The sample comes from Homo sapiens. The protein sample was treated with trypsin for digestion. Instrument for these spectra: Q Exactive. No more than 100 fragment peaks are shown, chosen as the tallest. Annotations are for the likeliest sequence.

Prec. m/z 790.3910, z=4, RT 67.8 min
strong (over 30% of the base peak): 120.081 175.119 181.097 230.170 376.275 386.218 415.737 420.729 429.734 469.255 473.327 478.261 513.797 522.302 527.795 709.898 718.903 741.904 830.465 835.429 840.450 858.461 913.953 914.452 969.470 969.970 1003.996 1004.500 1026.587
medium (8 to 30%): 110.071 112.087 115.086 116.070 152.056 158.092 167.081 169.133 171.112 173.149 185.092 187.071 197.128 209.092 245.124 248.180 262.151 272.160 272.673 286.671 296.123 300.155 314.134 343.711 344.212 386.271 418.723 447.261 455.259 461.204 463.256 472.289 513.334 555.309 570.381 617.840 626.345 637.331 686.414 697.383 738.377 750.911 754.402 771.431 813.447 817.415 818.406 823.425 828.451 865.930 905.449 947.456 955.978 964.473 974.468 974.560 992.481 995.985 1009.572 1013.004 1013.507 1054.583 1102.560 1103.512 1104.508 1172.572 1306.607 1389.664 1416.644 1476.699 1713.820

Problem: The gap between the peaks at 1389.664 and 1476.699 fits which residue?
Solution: Taking the difference yields 87.035, in agreement with serine (S), residue mass 87.032.

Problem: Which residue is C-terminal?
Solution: Arginine, symbol R.

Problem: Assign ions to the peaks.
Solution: y1 at 175.119 | y2 at 262.151 | y4 at 522.302 | y5 at 637.331 | y6 at 738.377 | y7 at 835.429 | y8 at 964.473 | y12 at 1389.664 | y13 at 1476.699 | y16(2+) at 913.953 | b1 at 386.271 | b3(2+) at 286.671 | b6 at 771.431 | b6(2+) at 386.218 | b7 at 858.461 | b7(2+) at 429.734 | b8(2+) at 478.261 | b9 at 1054.583 | b9(2+) at 527.795 | y1-NH3 at 158.092 | y2-NH3 at 245.124 | y7-H2O at 817.415 | y7-NH3 at 818.406 | y16-NH3(2+) at 905.449 | y18-H3PO4(2+) at 1003.996 | b3-NH3 at 555.309 | b4-NH3 at 626.345 | b5-NH3 at 697.383 | b6-NH3 at 754.402 | b7-H2O at 840.450 | b7-H2O(2+) at 420.729 | b8-H2O(2+) at 469.255 | b11-H3PO4(2+) at 617.840 | a7 at 830.465 | a9 at 1026.587 | int. PTD-H2O at 296.123 | int. PTD at 314.134 | int. PTDF at 461.204 | imm. R-NH3 at 112.087 | imm. F at 120.081 | tag ion at 230.170 | y16(2+)+i at 914.452 | y18-H3PO4(2+)+i at 1004.500

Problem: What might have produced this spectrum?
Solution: [TMT6plex]-RGEAAGSPVPT[Phospho]PPRSPAQEEPTDFLSR
Conf.: 99%

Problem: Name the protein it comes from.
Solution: Bcl-2-like protein 12 (BCL2L12, Q9HB09), residues 23 to 49.

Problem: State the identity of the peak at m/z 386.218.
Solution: The ion at m/z 386.218 is b6(2+), corresponding to the first 6 residues (RGEAAG), charge 2+.

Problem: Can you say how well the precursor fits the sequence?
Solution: From the calculated m/z, 790.3922, an error of -1.5 ppm follows.

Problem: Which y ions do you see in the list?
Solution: y1, y2, y4, y5, y6, y7, y8, y12, y13 and y16.